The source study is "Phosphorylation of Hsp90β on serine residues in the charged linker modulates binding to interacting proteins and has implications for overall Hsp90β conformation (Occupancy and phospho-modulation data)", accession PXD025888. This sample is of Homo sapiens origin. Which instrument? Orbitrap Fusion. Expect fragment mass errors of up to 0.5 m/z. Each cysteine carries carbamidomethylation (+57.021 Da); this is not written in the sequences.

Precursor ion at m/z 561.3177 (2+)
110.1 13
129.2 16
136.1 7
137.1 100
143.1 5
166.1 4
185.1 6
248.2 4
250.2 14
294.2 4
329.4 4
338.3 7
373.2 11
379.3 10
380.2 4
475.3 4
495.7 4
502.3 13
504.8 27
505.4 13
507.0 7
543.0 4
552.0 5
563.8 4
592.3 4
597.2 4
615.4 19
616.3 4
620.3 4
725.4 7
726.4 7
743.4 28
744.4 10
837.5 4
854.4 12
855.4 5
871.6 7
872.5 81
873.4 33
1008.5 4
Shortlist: {"LK[+8.0142]EQLETSR[+10.0083]": "99%"}
Elemental formula: C34[13C]12H82N8[15N]6O17
Precursor error: +0.1 ppm
Protein: Afadin- and alpha-actinin-binding protein (SSX2IP, Q9Y2D8)
Precursor neutral mass: 1120.621 Da
Peak identities:
y(1)	185.1
y(3)	373.2
y(4)	502.3
y(5)	615.4
y(6)	743.4
y(7)	872.5
y(8)	1008.5
y(8)++	504.8
b(2)	250.2
b(3)	379.3
b(5)	620.3
y(6)-H2O	725.4
y(6)-NH3	726.4
y(7)-H2O	854.4
y(8)-H2O++	495.7
a(5)	592.3
y(5) M+1	616.3
y(6) M+1	744.4
y(7) M+1	873.4